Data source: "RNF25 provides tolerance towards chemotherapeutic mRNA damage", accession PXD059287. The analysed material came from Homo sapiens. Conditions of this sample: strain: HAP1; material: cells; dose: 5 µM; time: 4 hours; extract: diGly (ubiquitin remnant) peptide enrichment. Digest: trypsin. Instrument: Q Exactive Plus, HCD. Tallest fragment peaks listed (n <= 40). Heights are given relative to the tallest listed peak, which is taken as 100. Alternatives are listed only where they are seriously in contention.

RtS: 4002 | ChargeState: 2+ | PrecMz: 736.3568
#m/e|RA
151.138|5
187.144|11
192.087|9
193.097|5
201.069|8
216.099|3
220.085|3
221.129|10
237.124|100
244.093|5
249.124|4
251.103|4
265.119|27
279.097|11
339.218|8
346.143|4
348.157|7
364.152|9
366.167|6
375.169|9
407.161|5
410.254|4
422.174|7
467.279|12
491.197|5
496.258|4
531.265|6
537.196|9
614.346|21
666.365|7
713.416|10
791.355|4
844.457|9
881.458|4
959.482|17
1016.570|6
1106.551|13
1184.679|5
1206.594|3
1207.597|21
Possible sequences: {"TYTFDMVFGASTK(+4.03)": "very high"}
Chemical formula: C67H94[2H]4N14O21S; Precursor error: -0.8 ppm; Bonds covered: 10 of 12
Fragment annotation:
y1	151.138
internal GAS	216.099
internal TF-CO	221.129
a2	237.124
internal TF	249.124
b2	265.119
y3	339.218
internal DMV	346.143
b3-H2O	348.157
internal TFD	364.152
b3	366.167
y4	410.254
y5	467.279
y6	614.346
y7	713.416
y8	844.457
y9	959.482
y10	1106.551
y11	1207.597